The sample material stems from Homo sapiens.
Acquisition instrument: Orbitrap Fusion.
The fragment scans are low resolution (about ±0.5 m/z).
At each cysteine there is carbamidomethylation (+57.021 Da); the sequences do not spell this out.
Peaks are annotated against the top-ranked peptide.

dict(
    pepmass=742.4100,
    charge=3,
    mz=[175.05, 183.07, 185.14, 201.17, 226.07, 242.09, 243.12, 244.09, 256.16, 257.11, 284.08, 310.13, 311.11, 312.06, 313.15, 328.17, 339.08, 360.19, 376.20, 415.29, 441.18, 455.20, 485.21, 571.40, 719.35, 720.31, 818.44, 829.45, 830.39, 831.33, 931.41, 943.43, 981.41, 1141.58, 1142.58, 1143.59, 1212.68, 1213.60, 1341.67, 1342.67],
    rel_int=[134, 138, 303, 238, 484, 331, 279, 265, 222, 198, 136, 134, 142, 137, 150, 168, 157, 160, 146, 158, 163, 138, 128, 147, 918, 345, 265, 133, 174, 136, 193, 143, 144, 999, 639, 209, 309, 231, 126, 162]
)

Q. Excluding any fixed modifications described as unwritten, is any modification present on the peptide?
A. Reportable modification: yes; a heavy SILAC label on R21.

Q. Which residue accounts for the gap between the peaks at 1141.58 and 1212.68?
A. Observed 71.10, residue mass 71.04, matched to alanine (A).

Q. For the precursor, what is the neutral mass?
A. Using (m/z − 1.00728) × 3, the mass is 2224.208 Da.

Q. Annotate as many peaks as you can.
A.
185.14,y1+ +R(+10)
313.15,y2+ +Q
485.21,y4+ +TA
719.35,y6+ +PH
360.19,y6++
818.44,y7+ +V
931.41,y8+ +L
1141.58,y10+ +PI
571.40,y10++
1212.68,y11+ +A
1341.67,y12+ +E
226.07,b3-H2O+
339.08,b4-H2O+
720.31,y6+ 13C
1142.58,y10+ 13C
1213.60,y11+ 13C

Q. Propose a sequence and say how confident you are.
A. GSVISPTELEAPILVPHTAQR(+10)
Match probability: 99%
Other possibilities: nothing close

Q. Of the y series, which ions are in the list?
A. y1, y2, y4, y6, y7, y8, y10, y11 and y12.

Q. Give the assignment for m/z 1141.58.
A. At m/z 1141.58: y10+, corresponding to the last 10 residues (PILVPHTAQR), charge 1+.